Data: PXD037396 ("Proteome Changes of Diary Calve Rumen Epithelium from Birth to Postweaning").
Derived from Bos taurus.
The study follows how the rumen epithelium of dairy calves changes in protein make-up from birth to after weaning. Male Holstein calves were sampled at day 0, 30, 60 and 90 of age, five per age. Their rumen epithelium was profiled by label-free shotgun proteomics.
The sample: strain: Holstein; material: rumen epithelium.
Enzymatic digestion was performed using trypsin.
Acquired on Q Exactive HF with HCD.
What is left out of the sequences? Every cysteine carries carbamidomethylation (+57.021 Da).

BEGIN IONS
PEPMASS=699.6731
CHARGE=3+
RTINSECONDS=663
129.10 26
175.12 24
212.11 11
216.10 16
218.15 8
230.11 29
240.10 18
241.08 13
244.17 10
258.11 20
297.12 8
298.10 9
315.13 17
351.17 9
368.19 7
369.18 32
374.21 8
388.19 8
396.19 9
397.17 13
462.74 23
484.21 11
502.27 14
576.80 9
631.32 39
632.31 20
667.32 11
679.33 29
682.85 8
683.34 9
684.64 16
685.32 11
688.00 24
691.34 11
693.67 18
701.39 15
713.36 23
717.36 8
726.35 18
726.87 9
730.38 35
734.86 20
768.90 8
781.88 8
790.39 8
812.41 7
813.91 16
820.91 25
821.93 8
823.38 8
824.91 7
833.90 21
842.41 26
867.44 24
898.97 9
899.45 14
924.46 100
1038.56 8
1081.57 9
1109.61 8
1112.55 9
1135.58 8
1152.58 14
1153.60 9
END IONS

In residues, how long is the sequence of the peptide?
Residues: 19.

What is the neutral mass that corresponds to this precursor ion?
The calculation (m/z − 1.00728) × 3 returns 2095.997 Da.

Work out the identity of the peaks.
{"y1": 175.12, "internal-SQ": 216.10, "a2": 230.11, "b2-H2O": 240.10, "b2-NH3": 241.08, "b2": 258.11, "b3-H2O": 297.12, "b3-NH3": 298.10, "b3": 315.13, "y3": 374.21, "internal-STQA": 388.19, "b4-H2O": 396.19, "b4-NH3": 397.17, "y8^2": 462.74, "b5-NH3": 484.21, "y4": 502.27, "y10^2": 576.80, "y5": 631.32, "y11-NH3^2": 632.31, "y12-NH3^2": 682.85, "y12-NH3^2+i": 683.34, "y12^2": 691.34, "prec-H2O^3": 693.67, "y6-NH3": 713.36, "y13-NH3^2": 726.35, "y6": 730.38, "y13^2": 734.86, "y14-NH3^2": 790.39, "y15-NH3^2": 833.90, "y15^2": 842.41, "y7": 867.44, "y8": 924.46, "y9": 1081.57, "y10": 1152.58}

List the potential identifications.
- QEGVSQSTQAR(cit)GHVEQAQR	0.90

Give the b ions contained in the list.
b2 and b3.

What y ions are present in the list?
y1, y3, y4, y5, y6, y7, y8, y9, y10, y12, y13 and y15.